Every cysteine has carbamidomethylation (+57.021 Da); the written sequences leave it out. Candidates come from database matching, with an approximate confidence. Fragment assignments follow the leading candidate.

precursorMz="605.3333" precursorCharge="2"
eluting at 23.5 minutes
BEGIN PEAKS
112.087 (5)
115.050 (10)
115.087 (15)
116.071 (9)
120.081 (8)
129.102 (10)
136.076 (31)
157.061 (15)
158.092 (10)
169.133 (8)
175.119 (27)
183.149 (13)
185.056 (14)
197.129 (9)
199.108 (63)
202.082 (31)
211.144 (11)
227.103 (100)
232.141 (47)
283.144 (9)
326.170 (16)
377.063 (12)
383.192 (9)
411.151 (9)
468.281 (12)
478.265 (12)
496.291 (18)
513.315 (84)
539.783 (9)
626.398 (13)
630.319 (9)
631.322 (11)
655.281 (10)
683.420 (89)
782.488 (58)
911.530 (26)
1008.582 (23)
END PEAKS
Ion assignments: y_1 at 175.12 | y_2 at 232.14 | y_5 at 513.32 | y_6 at 626.40 | y_7 at 683.42 | y_8 at 782.49 | y_9 at 911.53 | y_10 at 1008.58 | b_2 at 202.08 | y_1-NH3 at 158.09 | y_5-NH3 at 496.29 | b_2-NH3 at 185.06 | b_4-NH3 at 411.15 | int. LP-CO at 183.15 | int. PE-CO at 199.11 | int. LP at 211.14 | int. PE at 227.10 | int. PEV at 326.17 | int. PEVG at 383.19 | imm R-NH3 at 112.09
Hits: {"SNPEVGLPLAGR": "99%"}
Theoretical neutral mass: 1208.6513 Da
Backbone bonds with an ion: 8 of 11
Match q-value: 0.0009
Peptide ends: one end was not made by the enzyme
Residues the ladder does not order: S1-N2, P8-A10

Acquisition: Cleavage enzyme: trypsin. Mass spectrometer used: Q Exactive.